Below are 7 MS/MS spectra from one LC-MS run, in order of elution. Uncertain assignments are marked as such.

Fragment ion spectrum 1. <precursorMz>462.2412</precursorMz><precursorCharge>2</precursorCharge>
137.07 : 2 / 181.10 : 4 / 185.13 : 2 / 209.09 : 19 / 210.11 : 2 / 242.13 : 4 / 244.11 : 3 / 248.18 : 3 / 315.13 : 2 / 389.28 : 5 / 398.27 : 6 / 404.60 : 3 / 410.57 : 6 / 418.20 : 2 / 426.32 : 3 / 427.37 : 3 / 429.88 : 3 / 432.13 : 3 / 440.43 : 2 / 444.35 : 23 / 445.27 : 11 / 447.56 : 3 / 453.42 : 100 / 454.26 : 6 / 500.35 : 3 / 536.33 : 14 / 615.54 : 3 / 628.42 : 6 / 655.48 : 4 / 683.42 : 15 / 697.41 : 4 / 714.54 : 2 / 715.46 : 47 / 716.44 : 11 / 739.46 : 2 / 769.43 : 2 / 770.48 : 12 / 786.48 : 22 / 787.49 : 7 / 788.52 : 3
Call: HASQMIAR(+10.01)
Conf.: high, 99%
Calculated mass: 922.4682 Da | Measured neutral mass: 922.468 Da
Fragment annotation:
* 453.42 = p-H2O++
* 715.46 = y6
* 786.48 = y7
* 209.09 = b2
* 716.44 = y6 isotope
* 787.49 = y7 isotope
* 628.42 = y5
* 697.41 = y6-H2O
* 181.10 = a2
* 500.35 = y4
* 739.46 = b7
* 769.43 = y7-NH3
* 185.13 = y1

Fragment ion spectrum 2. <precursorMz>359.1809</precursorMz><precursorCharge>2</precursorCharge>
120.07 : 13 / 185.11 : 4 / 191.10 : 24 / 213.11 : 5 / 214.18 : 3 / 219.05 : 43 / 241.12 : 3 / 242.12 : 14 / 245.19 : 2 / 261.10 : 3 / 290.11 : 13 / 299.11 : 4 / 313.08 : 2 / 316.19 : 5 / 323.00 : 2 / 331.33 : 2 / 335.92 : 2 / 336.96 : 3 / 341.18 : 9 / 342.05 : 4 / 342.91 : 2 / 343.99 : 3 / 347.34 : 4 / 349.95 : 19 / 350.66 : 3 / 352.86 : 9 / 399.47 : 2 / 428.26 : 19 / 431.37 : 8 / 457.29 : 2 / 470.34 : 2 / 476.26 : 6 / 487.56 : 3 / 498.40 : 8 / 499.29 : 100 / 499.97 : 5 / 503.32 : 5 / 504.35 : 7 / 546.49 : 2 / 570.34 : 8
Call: FAAADGR(+10.01)
Conf.: high, 98%
Calculated mass: 716.3481 Da | Measured neutral mass: 716.347 Da
Fragment annotation:
* 499.29 = y5
* 219.05 = b2
* 191.10 = a2
* 428.26 = y4
* 349.95 = p-H2O++
* 242.12 = y2
* 290.11 = b3
* 570.34 = y6
* 476.26 = b5
* 185.11 = y1

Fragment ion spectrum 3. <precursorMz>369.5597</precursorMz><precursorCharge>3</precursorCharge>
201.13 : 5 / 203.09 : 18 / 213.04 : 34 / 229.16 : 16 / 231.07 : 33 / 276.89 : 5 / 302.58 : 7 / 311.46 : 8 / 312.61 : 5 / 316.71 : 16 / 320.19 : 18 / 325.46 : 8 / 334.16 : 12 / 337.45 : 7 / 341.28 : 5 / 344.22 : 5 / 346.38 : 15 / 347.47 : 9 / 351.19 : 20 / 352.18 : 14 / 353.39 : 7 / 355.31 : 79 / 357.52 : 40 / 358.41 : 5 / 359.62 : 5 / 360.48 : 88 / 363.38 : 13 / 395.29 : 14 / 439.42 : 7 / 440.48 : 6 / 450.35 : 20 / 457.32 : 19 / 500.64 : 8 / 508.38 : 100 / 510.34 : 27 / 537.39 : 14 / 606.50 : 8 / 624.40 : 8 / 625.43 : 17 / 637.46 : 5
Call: R(+10.01)LGISLSGTGK(+8.01)
Conf.: very low, 25%
Measured neutral mass: 1105.657 Da
Fragment annotation:
* 360.48 = b7-H2O++
* 450.35 = b4
* 457.32 = y5
* 320.19 = b3-NH3 or y7-H2O++
* 229.16 = y5++
* 316.71 = b6-H2O++
* 537.39 = b5
* 337.45 = b3

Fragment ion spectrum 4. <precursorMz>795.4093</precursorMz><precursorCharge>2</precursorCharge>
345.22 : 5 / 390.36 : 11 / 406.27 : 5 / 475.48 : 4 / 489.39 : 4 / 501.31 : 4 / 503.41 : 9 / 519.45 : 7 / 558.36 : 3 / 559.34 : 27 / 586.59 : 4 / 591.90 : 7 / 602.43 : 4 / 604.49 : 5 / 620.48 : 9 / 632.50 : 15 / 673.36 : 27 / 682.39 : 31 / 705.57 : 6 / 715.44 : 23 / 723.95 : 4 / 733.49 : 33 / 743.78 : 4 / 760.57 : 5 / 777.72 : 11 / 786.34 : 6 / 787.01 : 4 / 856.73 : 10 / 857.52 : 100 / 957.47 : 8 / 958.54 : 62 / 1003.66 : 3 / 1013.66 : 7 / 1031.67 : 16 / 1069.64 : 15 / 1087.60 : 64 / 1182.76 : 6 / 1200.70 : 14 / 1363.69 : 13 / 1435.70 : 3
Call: LIYIETPSNPC(+57.02)FK(+8.01)
Conf.: high, 99%
Calculated mass: 1588.8051 Da | Measured neutral mass: 1588.804 Da
Fragment annotation:
* 857.52 = y7
* 1087.60 = y9
* 958.54 = y8
* 733.49 = b6
* 682.39 = y11++
* 559.34 = y4
* 673.36 = y5
* 715.44 = b6-H2O
* 1031.67 = b9
* 632.50 = b5
* 1069.64 = y9-H2O
* 1200.70 = y10
* 1363.69 = y11
* 390.36 = b3
* 503.41 = b4
* 1013.66 = b9-H2O
* 591.90 = y10-H2O++
* 1182.76 = y10-H2O
* 705.57 = a6
* 604.49 = a5
* 760.57 = y6
* 475.48 = a4
* 1003.66 = a9
* 1435.70 = b12

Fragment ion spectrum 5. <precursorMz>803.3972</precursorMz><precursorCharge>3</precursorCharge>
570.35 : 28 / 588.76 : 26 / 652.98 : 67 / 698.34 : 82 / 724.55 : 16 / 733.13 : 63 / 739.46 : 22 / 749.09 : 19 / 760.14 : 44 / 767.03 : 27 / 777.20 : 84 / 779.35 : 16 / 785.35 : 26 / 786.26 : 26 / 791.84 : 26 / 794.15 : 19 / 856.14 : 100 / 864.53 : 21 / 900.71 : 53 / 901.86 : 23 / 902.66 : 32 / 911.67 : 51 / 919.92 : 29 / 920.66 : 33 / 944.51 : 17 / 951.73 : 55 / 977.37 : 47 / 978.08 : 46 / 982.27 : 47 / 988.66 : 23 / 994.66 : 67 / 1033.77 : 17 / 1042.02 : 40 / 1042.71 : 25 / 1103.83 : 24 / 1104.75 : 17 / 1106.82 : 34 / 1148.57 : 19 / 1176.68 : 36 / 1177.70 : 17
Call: (+26.02)-LGEEDQVFC(+57.02)KPQQTIEYIGK
Conf.: fairly high, 85%
Calculated mass: 2407.1730 Da | Measured neutral mass: 2407.170 Da
Fragment annotation:
* 856.14 = y14++
* 698.34 = b6
* 652.98 = y11++
* 733.13 = y12++
* 951.73 = y8
* 900.71 = b15++
* 977.37 = y16++
* 1042.02 = y17++
* 1176.68 = y10
* 1106.82 = y18++
* 919.92 = y15++
* 570.35 = b5
* 588.76 = y10++
* 1177.70 = y10 isotope
* 944.51 = b8
* 779.35 = b7-H2O

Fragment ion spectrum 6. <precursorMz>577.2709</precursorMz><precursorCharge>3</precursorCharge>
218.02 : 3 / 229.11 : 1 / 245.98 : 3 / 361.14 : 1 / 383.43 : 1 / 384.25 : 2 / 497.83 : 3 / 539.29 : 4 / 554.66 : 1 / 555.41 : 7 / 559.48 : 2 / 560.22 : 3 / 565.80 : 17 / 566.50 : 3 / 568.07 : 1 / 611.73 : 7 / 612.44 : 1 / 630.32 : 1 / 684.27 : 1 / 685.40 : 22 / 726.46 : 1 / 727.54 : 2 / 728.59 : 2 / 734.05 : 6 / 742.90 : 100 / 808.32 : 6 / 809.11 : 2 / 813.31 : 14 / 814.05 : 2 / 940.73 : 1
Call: NMDFLDIDK(+8.01)DMAQR(+10.01)
Conf.: high, 99%
Calculated mass: 1728.7930 Da | Measured neutral mass: 1728.791 Da
Fragment annotation:
* 742.90 = y12++
* 685.40 = y11++
* 611.73 = y10++
* 555.41 = y9++
* 808.32 = y13++
* 734.05 = y12-H2O++
* 539.29 = y13+++
* 218.02 = a2
* 497.83 = y8++
* 245.98 = b2
* 384.25 = y3

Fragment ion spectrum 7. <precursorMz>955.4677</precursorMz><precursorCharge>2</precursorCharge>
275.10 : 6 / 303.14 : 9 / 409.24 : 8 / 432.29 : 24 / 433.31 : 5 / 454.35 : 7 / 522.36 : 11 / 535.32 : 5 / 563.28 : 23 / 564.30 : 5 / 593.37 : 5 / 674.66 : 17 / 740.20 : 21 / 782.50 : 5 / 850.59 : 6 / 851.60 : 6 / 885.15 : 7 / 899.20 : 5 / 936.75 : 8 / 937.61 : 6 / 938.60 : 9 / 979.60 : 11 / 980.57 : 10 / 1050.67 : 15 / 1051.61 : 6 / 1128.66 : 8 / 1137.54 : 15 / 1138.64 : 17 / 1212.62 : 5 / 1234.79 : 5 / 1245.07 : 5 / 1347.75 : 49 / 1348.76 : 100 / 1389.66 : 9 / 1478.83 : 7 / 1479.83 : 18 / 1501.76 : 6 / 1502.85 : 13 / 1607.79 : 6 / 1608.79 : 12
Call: (+26.02)-IYEMPLSAEEQALFDK
Conf.: fairly high, 85%
Calculated mass: 1908.9179 Da | Measured neutral mass: 1908.921 Da
Fragment annotation:
* 1347.75 = y12
* 432.29 = b3
* 563.28 = b4
* 740.20 = y13++
* 674.66 = y12++
* 1050.67 = y9
* 1137.54 = y10
* 979.60 = y8
* 522.36 = y4
* 303.14 = b2
* 409.24 = y3
* 1478.83 = y13
* 1607.79 = y14
* 275.10 = a2
* 1501.76 = b13
* 850.59 = y7
* 1051.61 = y9 isotope
* 564.30 = b4 isotope
* 593.37 = y5
* 433.31 = b3 isotope
* 535.32 = a4

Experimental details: The origin of the sample is Staphylococcus aureus subsp. aureus str. Newman. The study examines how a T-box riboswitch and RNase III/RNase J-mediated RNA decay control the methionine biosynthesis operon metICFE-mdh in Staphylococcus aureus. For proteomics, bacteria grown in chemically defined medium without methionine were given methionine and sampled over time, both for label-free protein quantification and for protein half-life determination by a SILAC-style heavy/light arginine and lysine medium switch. Peptides were generated by digestion with trypsin. These are CID spectra. Fragment tolerance: 0.5 m/z.